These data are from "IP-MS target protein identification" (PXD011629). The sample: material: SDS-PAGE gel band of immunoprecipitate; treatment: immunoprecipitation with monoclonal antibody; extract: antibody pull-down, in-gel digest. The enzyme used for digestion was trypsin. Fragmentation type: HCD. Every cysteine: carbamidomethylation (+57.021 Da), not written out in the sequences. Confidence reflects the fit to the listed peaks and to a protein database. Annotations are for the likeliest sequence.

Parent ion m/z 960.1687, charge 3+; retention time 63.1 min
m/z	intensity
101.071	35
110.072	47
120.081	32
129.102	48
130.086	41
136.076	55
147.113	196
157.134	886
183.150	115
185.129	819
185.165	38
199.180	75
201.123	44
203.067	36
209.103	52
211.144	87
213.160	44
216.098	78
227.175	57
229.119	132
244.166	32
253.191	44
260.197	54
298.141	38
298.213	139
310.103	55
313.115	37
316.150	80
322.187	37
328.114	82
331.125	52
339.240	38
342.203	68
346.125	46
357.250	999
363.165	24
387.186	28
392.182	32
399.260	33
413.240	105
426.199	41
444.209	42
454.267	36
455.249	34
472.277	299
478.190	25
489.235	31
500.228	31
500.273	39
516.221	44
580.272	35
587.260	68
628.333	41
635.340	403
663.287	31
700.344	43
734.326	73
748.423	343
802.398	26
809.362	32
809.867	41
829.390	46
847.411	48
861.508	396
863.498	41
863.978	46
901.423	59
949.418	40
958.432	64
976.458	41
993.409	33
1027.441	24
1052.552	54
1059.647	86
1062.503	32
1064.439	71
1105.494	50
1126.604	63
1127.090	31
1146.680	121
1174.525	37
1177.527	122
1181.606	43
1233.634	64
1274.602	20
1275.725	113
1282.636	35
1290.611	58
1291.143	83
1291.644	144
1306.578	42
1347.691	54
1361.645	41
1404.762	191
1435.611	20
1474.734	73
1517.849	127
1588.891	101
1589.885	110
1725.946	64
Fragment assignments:
ion	m/z
y(1) +K	147.113
y(2) +I	260.197
y(3) +P	357.250
y(4) +D	472.277
y(5) +Y	635.340
y(6) +I	748.423
y(7) +L	861.508
y(9) +VV	1059.647
y(10) +S	1146.680
y(11) +E	1275.725
y(12) +E	1404.762
y(13) +I	1517.849
y(14) +A	1588.891
y(15) +H	1725.946
y(18)++ +SYQ	1052.552
y(21)++ +SQF	1233.634
y(22)++ +D	1291.143
y(23)++ +L	1347.691
b(2) +AL	185.129
b(3) +L	298.213
b(4) +D	413.240
b(5) +S	500.273
b(6) +Q	628.333
b(11)	1290.611
b(12) +A	1361.645
b(13) +I	1474.734
b(14)++ +E	802.398
y(1)-H2O	129.102
y(1)-NH3	130.086
y(3)-H2O	339.240
y(4)-H2O	454.267
y(4)-NH3	455.249
y(20)-NH3++	1181.606
y(22)-NH3++	1282.636
b(16)-H2O++	901.423
a(2)	157.134
int(PI-CO)	183.150
int(VL-CO)	185.165
int(LL-CO)	199.180
int(LD-CO)	201.123
int(DS)	203.067
int(HA)	209.103
int(PI)	211.144
int(VL)	213.160
int(SQ)	216.098
int(LL)	227.175
int(LD)	229.119
int(LDS-H2O)	298.141
int(DSQ-H2O)	313.115
int(LDS)	316.150
int(HAI)	322.187
int(EES-H2O)	328.114
int(DSQ)	331.125
int(LLD)	342.203
int(EES)	346.125
int(SQF)	363.165
int(IYD)	392.182
int(SVVL)	399.260
int(LDSQ)	444.209
int(IYDP)	489.235
int(YQHA)	500.228
int(SYQH)	516.221
immonium Q	101.071
immonium H	110.072
immonium F	120.081
immonium Y	136.076
y(22)++ 13C	1291.644
y(14) 13C	1589.885
Peptide call: ALLDSQFSYQHAIEESVVLIYDPIK
Match confidence: good
Also possible: ALLDSQFSYQHAIEESVVLIYDPLK [speculative]
Molecular formula: C133H204N30O41
Calculated mass: 2877.4800 Da
Precursor mass error: +1.5 ppm
Share of listed intensity explained: 85%
Measured neutral mass: 2877.484 Da
Order not fixed by the main ion series: A1-L2, S8-Q10